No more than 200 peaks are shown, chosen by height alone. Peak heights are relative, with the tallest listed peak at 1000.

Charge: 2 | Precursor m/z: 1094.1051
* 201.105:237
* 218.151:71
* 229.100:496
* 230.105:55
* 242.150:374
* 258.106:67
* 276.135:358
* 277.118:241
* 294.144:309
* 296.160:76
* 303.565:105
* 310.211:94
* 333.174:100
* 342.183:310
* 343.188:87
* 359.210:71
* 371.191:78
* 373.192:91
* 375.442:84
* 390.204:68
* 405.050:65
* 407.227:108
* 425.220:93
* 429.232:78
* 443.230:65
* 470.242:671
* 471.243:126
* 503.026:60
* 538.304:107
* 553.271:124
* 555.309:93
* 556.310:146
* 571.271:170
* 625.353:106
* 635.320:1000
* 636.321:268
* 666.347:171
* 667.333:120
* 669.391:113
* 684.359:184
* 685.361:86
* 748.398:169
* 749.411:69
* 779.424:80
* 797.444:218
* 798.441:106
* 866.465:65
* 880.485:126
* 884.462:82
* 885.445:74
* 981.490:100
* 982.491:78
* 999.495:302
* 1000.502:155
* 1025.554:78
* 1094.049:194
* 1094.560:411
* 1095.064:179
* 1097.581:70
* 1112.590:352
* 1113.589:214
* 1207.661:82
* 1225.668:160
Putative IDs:
* EALQELLSDIIITLPMLQF | 99%
Modifications: none; Elemental formula: C101H167N21O30S; Mass error: +2.2 ppm; Share of listed intensity explained: 77%; Backbone bonds with an ion: 11 of 18; Taxon: Bos taurus; Peptide ends: one end was not made by the enzyme
Marked peaks: {"201.105": "internal-PM-CO", "229.100": "internal-PM", "230.105": "internal-PM M+1", "242.150": "internal-LQ", "258.106": "internal-QE", "276.135": "y2-H2O", "277.118": "y2-NH3", "294.144": "y2", "296.160": "b3-H2O", "342.183": "internal-LPM", "343.188": "internal-LPM M+1", "371.191": "internal-LQE", "373.192": "internal-MLQ", "390.204": "y3-NH3", "407.227": "y3", "429.232": "internal-LLSD", "443.230": "internal-TLPM", "470.242": "internal-PMLQ", "471.243": "internal-PMLQ M+1", "553.271": "b5-H2O", "571.271": "b5", "635.320": "y5", "636.321": "y5 M+1", "666.347": "b6-H2O", "667.333": "b6-NH3", "684.359": "b6", "685.361": "b6 M+1", "748.398": "y6", "779.424": "b7-H2O", "797.444": "b7", "798.441": "b7 M+1", "866.465": "b8-H2O", "884.462": "b8", "981.490": "b9-H2O", "982.491": "b9-H2O M+1", "999.495": "b9", "1000.502": "b9 M+1", "1112.590": "b10", "1113.589": "b10 M+1", "1207.661": "b11-H2O", "1225.668": "b11"}

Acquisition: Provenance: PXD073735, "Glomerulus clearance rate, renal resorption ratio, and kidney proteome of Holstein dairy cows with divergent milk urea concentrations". Organism: Bos taurus. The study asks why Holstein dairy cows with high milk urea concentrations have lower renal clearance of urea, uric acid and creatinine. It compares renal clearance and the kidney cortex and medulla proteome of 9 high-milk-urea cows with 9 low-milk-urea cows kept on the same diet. Experimental condition: strain: German Holstein; material: kidney cortex and medulla; medium: total mixed ration, 15% crude protein. The enzyme used for digestion was trypsin. For these measurements the instrument was Q Exactive HF.